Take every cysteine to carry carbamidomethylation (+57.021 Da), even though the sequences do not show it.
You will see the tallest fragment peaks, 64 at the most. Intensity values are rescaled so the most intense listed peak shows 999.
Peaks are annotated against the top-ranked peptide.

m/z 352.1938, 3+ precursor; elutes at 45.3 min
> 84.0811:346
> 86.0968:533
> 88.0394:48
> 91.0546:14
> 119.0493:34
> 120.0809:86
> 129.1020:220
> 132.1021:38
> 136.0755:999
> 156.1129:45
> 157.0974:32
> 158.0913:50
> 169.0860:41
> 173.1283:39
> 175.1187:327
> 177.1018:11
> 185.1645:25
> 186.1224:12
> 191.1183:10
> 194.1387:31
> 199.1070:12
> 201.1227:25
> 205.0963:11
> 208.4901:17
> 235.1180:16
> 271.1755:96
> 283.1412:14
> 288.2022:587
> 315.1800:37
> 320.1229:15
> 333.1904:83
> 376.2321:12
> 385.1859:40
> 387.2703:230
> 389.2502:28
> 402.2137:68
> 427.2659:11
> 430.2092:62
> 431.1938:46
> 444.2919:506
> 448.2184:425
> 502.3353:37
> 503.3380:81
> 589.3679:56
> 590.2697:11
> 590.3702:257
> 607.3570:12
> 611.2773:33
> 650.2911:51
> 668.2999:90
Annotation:
* 175.1187 = y1
* 288.2022 = y2
* 387.2703 = y3
* 194.1387 = y3^2
* 444.2919 = y4
* 607.3570 = y5
* 186.1224 = b2
* 333.1904 = b3
* 448.2184 = b4
* 611.2773 = b5
* 668.2999 = b6
* 158.0913 = y1-NH3
* 271.1755 = y2-NH3
* 427.2659 = y4-NH3
* 315.1800 = b3-H2O
* 430.2092 = b4-H2O
* 431.1938 = b4-NH3
* 650.2911 = b6-H2O
* 129.1020 = internal-GV-CO
* 157.0974 = internal-GV
* 177.1018 = internal-GF-CO
* 205.0963 = internal-GF
* 320.1229 = internal-GFD
* 84.0811 = K-NH3 immonium
* 86.0968 = L/I immonium
* 88.0394 = D immonium
* 120.0809 = F immonium
* 136.0755 = Y immonium
Putative peptide: KGFDYGVIR
Match probability: 99%
PTMs: none
Theoretical neutral mass: 1053.5607 Da
Precursor error: -1.1 ppm
Explained intensity: 84%
Cleavages seen: 7 of 8
Taxon: Amycolatopsis mediterranei
Residues whose order the peaks leave open: K1-G2

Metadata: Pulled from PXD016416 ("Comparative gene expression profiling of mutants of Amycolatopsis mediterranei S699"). The sample was sourced from Amycolatopsis mediterranei S699. Recorded for this sample: material: cells. enzyme=trypsin. Acquisition instrument: Q Exactive.